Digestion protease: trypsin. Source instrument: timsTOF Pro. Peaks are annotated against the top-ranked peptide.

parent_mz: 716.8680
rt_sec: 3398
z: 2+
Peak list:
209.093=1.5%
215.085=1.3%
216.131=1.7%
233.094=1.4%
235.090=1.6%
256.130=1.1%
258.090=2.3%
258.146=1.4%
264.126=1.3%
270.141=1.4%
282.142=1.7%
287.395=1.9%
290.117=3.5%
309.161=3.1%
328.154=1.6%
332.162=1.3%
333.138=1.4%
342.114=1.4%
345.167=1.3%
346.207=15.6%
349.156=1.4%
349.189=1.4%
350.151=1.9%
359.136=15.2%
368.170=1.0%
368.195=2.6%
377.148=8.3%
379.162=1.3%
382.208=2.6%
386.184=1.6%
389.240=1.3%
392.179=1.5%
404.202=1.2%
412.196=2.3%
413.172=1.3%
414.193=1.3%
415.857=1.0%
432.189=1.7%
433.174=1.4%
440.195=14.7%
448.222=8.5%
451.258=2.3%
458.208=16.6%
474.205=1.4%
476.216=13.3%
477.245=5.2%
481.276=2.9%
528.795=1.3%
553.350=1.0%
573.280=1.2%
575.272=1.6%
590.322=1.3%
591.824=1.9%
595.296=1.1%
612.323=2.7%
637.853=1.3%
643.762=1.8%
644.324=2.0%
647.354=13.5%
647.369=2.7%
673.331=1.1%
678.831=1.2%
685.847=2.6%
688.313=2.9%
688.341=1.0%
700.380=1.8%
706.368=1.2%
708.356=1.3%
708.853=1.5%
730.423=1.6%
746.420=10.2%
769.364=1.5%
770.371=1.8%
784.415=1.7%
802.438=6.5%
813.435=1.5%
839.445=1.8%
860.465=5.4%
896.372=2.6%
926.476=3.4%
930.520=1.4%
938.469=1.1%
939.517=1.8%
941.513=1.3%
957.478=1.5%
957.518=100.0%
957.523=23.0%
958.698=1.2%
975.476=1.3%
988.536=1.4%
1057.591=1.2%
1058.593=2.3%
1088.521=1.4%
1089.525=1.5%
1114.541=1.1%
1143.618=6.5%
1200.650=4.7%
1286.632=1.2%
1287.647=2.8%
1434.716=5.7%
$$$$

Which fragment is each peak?
215.09 [b2-H2O] | 233.09 [b2] | 258.15 [y2-NH3] | 290.12 [b3] | 346.21 [y3] | 349.16 [a4] | 359.14 [b4-H2O] | 368.20 [int. PNVG] | 377.15 [b4] | 448.22 [a5] | 458.21 [b5-H2O] | 476.22 [b5] | 477.25 [y4] | 481.28 [int. PNVGL] | 528.80 [y10²⁺] | 591.82 [y12-H2O²⁺] | 647.35 [y6] | 708.36 [parent-NH3²⁺] | 708.85 [parent-NH3²⁺ 13C] | 746.42 [y7] | 769.36 [b8-NH3] | 860.47 [y8] | 938.47 [b10-H2O] | 957.52 [y9] | 1143.62 [y11] | 1200.65 [y12] | 1286.63 [b13]

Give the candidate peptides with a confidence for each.
TMGSVPNVGLMAQK [almost certain]

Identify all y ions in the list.
y3, y4, y6, y7, y8, y9, y10, y11 and y12.